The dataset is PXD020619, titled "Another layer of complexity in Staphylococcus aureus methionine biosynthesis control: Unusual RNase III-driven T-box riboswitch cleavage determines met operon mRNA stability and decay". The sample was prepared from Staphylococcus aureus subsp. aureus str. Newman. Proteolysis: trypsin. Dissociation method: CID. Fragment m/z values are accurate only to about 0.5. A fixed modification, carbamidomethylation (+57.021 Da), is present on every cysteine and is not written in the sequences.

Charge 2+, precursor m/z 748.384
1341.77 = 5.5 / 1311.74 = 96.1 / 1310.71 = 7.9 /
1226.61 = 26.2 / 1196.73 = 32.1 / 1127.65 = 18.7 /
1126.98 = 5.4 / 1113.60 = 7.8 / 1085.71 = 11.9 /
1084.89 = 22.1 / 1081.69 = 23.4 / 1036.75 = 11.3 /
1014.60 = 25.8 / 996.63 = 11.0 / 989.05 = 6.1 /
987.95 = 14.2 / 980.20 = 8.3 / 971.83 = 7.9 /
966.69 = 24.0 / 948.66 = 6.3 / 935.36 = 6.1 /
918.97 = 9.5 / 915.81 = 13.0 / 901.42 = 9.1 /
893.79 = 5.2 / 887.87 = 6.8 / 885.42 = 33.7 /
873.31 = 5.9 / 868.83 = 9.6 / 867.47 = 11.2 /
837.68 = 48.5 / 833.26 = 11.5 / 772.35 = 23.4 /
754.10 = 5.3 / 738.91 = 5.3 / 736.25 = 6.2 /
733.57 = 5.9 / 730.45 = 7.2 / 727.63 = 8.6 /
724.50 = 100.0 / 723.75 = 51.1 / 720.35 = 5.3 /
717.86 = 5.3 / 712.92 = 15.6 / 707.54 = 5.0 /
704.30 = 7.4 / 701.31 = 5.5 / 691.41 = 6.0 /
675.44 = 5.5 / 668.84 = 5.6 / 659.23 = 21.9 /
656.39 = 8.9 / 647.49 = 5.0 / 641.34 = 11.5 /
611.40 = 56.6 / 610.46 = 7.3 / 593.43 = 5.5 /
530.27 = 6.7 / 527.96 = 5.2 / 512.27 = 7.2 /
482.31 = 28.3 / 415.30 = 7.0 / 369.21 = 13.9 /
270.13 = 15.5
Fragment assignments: 724.50 -> y6 | 1311.74 -> y11 | 611.40 -> y5 | 837.68 -> y7 | 885.42 -> b8 | 1196.73 -> y10 | 482.31 -> y4 | 1226.61 -> b11 | 1014.60 -> b9 | 966.69 -> y8 | 772.35 -> b7 | 1081.69 -> y9 | 659.23 -> b6 | 1127.65 -> b10 | 712.92 -> y12(2+) | 270.13 -> y2 | 369.21 -> y3 | 641.34 -> b6-H2O | 867.47 -> b8-H2O | 996.63 -> b9-H2O | 656.39 -> y11(2+) | 512.27 -> b5-H2O | 415.30 -> b4 | 530.27 -> b5 | 948.66 -> y8-H2O | 593.43 -> y5-H2O | 1341.77 -> b12 | 707.54 -> y6-NH3
Matches:
1. ALDDDEIIELVDK(+8.01) (confidence 99%)
Modifications: a heavy SILAC label on K13
Chemical formula: C58[13C]6H106N12[15N]2O26
Calculated mass: 1494.7545 Da
Source protein: Peptide methionine sulfoxide reductase MsrB (msrB, A6QGX4)
Protein positions: 67-79
Species: Staphylococcus aureus
Measured neutral mass: 1494.753 Da
Stretches of unproven order: none